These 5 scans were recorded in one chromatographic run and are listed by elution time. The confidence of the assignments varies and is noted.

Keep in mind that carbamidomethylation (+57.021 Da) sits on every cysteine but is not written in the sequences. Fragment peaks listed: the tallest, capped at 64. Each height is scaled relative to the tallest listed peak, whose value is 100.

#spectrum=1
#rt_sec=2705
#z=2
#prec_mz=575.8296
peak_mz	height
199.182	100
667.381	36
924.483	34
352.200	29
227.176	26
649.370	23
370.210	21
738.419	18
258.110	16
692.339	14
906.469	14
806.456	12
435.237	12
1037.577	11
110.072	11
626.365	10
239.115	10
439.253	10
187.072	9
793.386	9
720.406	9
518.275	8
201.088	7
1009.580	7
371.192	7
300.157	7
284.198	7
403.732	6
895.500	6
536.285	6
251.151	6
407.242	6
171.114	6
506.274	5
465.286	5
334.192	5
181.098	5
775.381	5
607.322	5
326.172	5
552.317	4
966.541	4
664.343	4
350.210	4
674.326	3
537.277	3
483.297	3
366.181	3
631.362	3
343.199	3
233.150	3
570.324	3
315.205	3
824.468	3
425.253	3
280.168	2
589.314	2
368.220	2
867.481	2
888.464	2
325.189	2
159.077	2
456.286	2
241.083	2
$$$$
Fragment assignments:
110.072 → imm H
159.077 → int(GE-CO)
171.114 → int(LG)
187.072 → int(GE)
199.182 → a2
201.088 → int(EA)
227.176 → b2
233.150 → y2
239.115 → int(HT)
251.151 → int(LH)
258.110 → int(GEA)
284.198 → b3
300.157 → int(LGE)
325.189 → y6-H2O++
334.192 → y6++
352.200 → y3-H2O
370.210 → y3
371.192 → int(LGEA)
435.237 → int(PSLH)
465.286 → y4-H2O
483.297 → y4
536.285 → int(PSLHT)
552.317 → y5-H2O
570.324 → y5
649.370 → y6-H2O
667.381 → y6
720.406 → y7-H2O
738.419 → y7
906.469 → y9-H2O
924.483 → y9
1037.577 → y10
Best candidate: LLGEAPSLHTL
Confidence in the match: almost certain
Next best: n/a
Species: Homo sapiens | Neutral mass: 1149.645 Da | Order taken from the database: T10-L11

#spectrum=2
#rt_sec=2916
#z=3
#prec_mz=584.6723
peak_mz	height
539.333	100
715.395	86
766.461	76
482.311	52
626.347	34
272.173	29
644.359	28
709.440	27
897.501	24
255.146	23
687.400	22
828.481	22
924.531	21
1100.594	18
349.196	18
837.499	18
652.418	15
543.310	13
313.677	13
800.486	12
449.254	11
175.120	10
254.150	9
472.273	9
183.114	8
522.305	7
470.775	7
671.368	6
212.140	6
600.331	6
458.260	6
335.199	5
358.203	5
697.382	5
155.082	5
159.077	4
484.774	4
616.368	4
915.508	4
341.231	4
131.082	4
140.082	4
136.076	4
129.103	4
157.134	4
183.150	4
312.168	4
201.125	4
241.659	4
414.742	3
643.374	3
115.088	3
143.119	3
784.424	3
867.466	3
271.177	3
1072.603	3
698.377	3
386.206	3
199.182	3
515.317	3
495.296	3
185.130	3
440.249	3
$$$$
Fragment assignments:
131.082 → int(SA-CO)
155.082 → int(GP)
157.134 → int(LA-CO)
159.077 → int(SA)
175.120 → y1
183.114 → int(LS-H2O)
185.130 → int(LA)
201.125 → int(LS)
241.659 → y4++
255.146 → y2-NH3
272.173 → y2
313.677 → b6-H2O++
341.231 → b3
349.196 → b7-H2O++
358.203 → b7++
414.742 → b8++
449.254 → b9-H2O++
458.260 → b9++
472.273 → b4
482.311 → y4
484.774 → b10-H2O++
515.317 → a5
522.305 → y5-NH3
539.333 → y5
543.310 → b5
616.368 → a6
626.347 → b6-H2O
644.359 → b6
652.418 → y6
687.400 → a7
697.382 → b7-H2O
709.440 → y7
715.395 → b7
766.461 → y8
800.486 → a8
828.481 → b8
837.499 → y9
897.501 → b9-H2O
915.508 → b9
924.531 → y10
1072.603 → a12
1100.594 → b12
Best candidate: RLAMATALSAGGLGPLPR
Confidence in the match: almost certain
Next best: n/a
Species: Homo sapiens | Neutral mass: 1750.995 Da | Order taken from the database: R1-A3, P15-L16

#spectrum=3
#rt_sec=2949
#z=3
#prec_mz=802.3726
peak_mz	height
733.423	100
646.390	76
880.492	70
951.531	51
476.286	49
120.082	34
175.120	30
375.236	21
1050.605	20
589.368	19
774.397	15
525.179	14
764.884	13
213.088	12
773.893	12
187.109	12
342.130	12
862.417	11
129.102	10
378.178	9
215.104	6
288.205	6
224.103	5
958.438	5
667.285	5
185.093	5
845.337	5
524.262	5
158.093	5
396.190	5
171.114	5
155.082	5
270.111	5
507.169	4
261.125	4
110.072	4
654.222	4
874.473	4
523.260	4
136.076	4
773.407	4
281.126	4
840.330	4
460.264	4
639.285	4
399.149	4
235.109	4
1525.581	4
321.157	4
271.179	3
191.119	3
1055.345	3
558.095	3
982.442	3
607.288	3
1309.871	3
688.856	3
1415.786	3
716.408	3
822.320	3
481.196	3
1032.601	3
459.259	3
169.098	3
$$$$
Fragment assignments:
120.082 → imm F
155.082 → int(GP)
158.093 → y1-NH3
171.114 → int(VA)
175.120 → y1
185.093 → b2
213.088 → int(PD)
235.109 → int(FS)
270.111 → int(GPD)
271.179 → y2-NH3
288.205 → y2
342.130 → int(PDE)
375.236 → y3
396.190 → int(PGPSG)
459.259 → y4-NH3
476.286 → y4
589.368 → y5
646.390 → y6
733.423 → y7
880.492 → y8
951.531 → y9
1050.605 → y10
Best candidate: SPCGGPDEPGPSGCVAFSGITSLR
Confidence in the match: highly likely
Next best: n/a
Species: Homo sapiens | Neutral mass: 2404.096 Da | Order taken from the database: S1-P2, C3-C14

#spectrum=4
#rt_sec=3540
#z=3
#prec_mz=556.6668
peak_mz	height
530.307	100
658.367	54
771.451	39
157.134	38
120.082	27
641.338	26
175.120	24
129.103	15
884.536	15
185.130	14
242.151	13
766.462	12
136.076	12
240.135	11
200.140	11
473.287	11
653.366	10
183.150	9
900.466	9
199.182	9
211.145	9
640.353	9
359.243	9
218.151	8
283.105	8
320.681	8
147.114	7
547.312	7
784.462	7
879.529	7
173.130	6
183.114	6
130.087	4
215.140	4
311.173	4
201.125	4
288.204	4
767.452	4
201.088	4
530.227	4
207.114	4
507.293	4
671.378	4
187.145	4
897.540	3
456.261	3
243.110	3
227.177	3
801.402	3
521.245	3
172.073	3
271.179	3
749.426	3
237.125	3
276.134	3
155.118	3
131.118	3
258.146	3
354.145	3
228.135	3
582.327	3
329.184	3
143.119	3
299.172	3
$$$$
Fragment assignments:
129.103 → a1
157.134 → int(AL-CO)
172.073 → int(GN)
173.130 → int(SL-CO)
175.120 → y1
183.114 → int(SL-H2O)
185.130 → int(AL)
187.145 → int(TL-CO)
199.182 → int(LL-CO)
201.125 → int(SL)
215.140 → int(TL)
227.177 → int(LL)
240.135 → int(GSL-H2O)
242.151 → int(LQ)
243.110 → int(GNA)
258.146 → int(GSL)
271.179 → y2-NH3
288.204 → y2
299.172 → int(LQG)
359.243 → y3
456.261 → y4-NH3
473.287 → y4
530.307 → y5
641.338 → y6-NH3
658.367 → y6
766.462 → b7-H2O
767.452 → b7-NH3
771.451 → y7
784.462 → b7
884.536 → y8
Best candidate: [Carbamyl]-LGSLRTLLLQGNALR
Confidence in the match: highly likely
Next best: n/a
Species: Homo sapiens | Neutral mass: 1666.979 Da | Order taken from the database: L1-L7

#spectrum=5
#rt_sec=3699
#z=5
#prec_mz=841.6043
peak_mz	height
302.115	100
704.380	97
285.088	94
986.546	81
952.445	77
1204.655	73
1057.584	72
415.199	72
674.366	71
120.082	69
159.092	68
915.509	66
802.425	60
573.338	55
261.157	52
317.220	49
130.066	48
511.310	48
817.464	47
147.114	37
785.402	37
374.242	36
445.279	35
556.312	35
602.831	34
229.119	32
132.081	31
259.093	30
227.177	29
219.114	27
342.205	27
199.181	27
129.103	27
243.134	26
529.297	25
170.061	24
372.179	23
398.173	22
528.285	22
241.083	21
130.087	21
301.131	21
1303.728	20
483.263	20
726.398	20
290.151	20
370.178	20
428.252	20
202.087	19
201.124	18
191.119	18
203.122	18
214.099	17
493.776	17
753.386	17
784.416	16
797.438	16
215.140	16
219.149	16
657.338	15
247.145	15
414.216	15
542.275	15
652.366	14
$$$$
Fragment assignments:
120.082 → imm F
129.103 → y1-H2O
130.087 → y1-NH3
147.114 → y1
159.092 → imm W
215.140 → a2
243.134 → b2
261.157 → y2
290.151 → int(FAA)
372.179 → int(LEE)
374.242 → y3
414.216 → int(YHI)
493.776 → y8++
529.297 → y9++
542.275 → int(LQYH)
602.831 → y10++
657.338 → y5-NH3
674.366 → y5
785.402 → y6-NH3
802.425 → y6
915.509 → y7
986.546 → y8
1057.584 → y9
1204.655 → y10
Best candidate: Q[Deamidated]LYEQAKWAILLEEIECTEEEMMMFAALQYHINK
Confidence in the match: about even
Next best: QLYEQ[Deamidated]AKWAILLEEIECTEEEMMMFAALQYHINK - less likely; QLYEQAKWAILLEEIECTEEEMMMFAALQYHINK at M+1 - less likely
Species: Homo sapiens | Neutral mass: 4202.985 Da

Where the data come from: Sample species: Homo sapiens. How were the ions fragmented? By HCD.